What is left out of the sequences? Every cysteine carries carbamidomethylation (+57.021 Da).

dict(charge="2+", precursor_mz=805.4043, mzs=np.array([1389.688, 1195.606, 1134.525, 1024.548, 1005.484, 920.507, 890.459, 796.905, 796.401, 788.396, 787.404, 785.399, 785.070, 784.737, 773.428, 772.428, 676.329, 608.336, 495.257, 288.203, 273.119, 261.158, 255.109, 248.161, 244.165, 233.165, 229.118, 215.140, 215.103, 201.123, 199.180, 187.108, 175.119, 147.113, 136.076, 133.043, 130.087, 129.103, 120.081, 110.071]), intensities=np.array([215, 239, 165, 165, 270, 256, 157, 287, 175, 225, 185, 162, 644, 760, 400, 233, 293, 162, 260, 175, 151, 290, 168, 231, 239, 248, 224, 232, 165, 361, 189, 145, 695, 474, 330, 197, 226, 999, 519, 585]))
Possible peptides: {"GNTAAQM(+15.99)AQILSFNK": 0.99}
Molecular formula: C68H112N20O23S
Mass error: +0.7 ppm
Share of listed intensity explained: 35%
Bonds covered: 7 of 14
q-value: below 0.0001
From protein: Serpin B6 (SERPINB6, P35237)
Protein positions: 47-61
Order not fixed by the main ion series: G1-T3, Q6-M7, A8-I10, S12-F13
Assignments:
120.081,F immonium
129.103,y1-H2O
130.087,y1-NH3
147.113,y1
255.109,b3-H2O
261.158,y2
273.119,b3
495.257,y4
608.336,y5
796.401,prec-H2O 2+
796.905,prec-NH3 2+
920.507,y8
1195.606,y10

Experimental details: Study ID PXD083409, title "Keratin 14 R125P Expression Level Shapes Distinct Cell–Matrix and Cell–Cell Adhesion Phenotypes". The analysed material came from Homo sapiens. Sample details: material: integrin adhesion complexes from keratinocytes; time: 72 h culture; extract: DTBP-crosslinked integrin adhesion complex isolation, in-gel trypsin digestion. Proteolysis: trypsin. The instrument in this experiment was Q Exactive HF.